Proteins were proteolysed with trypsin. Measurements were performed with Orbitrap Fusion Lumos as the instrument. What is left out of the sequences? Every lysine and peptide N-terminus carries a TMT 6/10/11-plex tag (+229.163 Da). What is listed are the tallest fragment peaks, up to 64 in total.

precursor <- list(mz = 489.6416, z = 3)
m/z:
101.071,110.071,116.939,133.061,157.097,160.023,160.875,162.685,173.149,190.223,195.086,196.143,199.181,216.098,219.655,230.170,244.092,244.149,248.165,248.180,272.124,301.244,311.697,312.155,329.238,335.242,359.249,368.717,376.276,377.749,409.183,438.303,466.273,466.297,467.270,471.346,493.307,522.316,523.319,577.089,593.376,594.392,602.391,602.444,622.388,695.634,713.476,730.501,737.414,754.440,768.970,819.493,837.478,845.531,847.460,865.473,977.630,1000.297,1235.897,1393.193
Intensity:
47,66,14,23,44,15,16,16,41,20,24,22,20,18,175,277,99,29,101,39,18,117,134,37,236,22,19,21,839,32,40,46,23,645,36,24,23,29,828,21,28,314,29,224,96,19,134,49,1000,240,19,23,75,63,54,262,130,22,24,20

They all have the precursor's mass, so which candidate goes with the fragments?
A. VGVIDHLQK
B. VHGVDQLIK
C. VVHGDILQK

The peptide is VHGVDQLIK (B).

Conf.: 99%
Peak labels: 101.071 (Q immonium); 110.071 (H immonium); 157.097 (int. GV); 195.086 (int. HG); 216.098 (int. DQ-CO); 230.170 (whole tag); 244.092 (int. DQ); 272.124 (int. GVD); 301.244 (a1); 311.697 (b4^2); 329.238 (b1); 359.249 (y1-NH3); 376.276 (y1); 409.183 (int. HGVD); 438.303 (a2); 466.297 (b2); 471.346 (y2-H2O); 523.319 (b3); 594.392 (a4); 602.444 (y3); 622.388 (b4); 713.476 (y4-NH3); 730.501 (y4); 737.414 (b5); 837.478 (a6); 845.531 (y5); 847.460 (b6-H2O); 865.473 (b6)